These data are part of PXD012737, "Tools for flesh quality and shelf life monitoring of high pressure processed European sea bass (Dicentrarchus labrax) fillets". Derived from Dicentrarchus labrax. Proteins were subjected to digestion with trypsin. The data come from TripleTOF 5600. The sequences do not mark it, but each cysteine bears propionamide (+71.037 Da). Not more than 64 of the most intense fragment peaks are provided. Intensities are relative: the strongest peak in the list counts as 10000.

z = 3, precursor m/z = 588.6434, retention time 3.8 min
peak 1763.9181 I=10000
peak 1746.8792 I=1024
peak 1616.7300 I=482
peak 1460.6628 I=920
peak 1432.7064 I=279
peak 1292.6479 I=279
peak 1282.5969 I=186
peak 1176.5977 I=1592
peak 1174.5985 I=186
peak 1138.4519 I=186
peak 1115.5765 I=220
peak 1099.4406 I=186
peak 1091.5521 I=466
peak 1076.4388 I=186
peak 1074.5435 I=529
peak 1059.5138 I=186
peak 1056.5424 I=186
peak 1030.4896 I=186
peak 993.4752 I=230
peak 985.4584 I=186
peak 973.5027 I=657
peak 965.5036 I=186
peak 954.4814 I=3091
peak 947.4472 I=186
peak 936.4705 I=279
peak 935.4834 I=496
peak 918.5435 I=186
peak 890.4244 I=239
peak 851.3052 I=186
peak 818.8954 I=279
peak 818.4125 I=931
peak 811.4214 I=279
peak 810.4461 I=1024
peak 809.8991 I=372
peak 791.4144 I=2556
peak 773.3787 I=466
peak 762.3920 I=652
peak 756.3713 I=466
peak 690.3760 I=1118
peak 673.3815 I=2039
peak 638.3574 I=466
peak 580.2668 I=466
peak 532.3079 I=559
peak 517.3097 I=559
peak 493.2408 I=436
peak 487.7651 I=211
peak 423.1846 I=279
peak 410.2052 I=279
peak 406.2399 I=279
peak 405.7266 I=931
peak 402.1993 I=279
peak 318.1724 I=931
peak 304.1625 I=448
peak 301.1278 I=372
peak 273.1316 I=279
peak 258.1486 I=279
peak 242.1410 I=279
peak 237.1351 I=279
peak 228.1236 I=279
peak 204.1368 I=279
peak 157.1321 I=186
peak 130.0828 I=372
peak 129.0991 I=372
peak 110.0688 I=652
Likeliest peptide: KGSTVTVHYTGTLTNGK (90%)
PTMs: none | Calculated mass: 1762.9214 Da | Mass error: -7.4 ppm | Share of listed intensity explained: 67% | Bonds covered: 9 of 16 | Protein: peptidylprolyl isomerase (LOC127365409, A0A8P4G2E0) | Residues: 19-35
Fragment ions:
204.1368 y2 +GK
318.1724 y3 +N
532.3079 y5 +LT
690.3760 y7 +GT
791.4144 y8 +T
954.4814 y9 +Y
1091.5521 y10 +H
818.4125 y16^2+
237.1351 b5^2+
673.3815 b7 +TV
810.4461 b8 +H
405.7266 b8^2+
973.5027 b9 +Y
1074.5435 b10 +T
130.0828 y1-NH3
402.1993 y4-NH3
258.1486 y5-NH3^2+
936.4705 y9-H2O
809.8991 y16-NH3^2+
1056.5424 b10-H2O
1763.9181 precursor
273.1316 int HY-CO
301.1278 int HY
423.1846 int YTGT
110.0688 imm. H